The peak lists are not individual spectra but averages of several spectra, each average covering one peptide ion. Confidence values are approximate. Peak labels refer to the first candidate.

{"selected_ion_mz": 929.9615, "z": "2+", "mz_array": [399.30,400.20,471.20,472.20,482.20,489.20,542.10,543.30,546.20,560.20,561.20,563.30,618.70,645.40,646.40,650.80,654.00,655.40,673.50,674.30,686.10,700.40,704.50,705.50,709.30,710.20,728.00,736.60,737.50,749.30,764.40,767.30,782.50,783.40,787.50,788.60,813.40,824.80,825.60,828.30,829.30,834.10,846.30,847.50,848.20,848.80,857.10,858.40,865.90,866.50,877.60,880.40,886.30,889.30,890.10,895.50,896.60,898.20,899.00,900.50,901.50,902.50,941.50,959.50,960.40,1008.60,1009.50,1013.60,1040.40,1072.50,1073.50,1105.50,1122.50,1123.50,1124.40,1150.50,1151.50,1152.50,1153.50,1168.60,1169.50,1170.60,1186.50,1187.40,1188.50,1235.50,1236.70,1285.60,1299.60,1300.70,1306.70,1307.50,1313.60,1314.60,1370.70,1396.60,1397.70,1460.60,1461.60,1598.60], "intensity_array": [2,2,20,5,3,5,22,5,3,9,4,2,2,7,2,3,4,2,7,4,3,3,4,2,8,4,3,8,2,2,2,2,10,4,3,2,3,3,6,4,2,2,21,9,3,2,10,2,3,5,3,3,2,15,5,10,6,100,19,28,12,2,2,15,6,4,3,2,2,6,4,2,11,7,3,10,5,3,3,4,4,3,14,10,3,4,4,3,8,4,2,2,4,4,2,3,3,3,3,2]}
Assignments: y3 (399.30), y4 (546.20), y5 (709.30), y6 (846.30), y7 (959.50), y8 (1072.50), y9 (1186.50), y10 (1299.60), y11 (1370.70), b4 (489.20), b5 (560.20), b7 (787.50), b8 (900.50), b9 (1013.60), b10 (1150.50), b11 (1313.60), b12 (1460.60), b14++ (857.10), y6-H2O (828.30), y9-H2O (1168.60), y9-NH3 (1169.50), b4-H2O (471.20), b5-H2O (542.10), a6 (645.40), a10 (1122.50), a11 (1285.60), b5 M+1 (561.20), y5 M+1 (710.20), b8 M+1 (901.50), y7 M+1 (960.40), y8 M+1 (1073.50), b10 M+1 (1151.50), y9-NH3 M+1 (1170.60), y9 M+1 (1187.40), y10 M+1 (1300.70), b11 M+1 (1314.60)
Top hit: Q(pyro)YITALNIIHYM(ox)HDK
Match confidence: 99%
Explained intensity: 45%
Cleavages seen: 10 of 14
Residues whose order the peaks leave open: Q1-T4, H13-D14

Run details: Sample: Escherichia coli. Fragmentation used: CID. The fragment scans are low resolution (about ±0.5 m/z).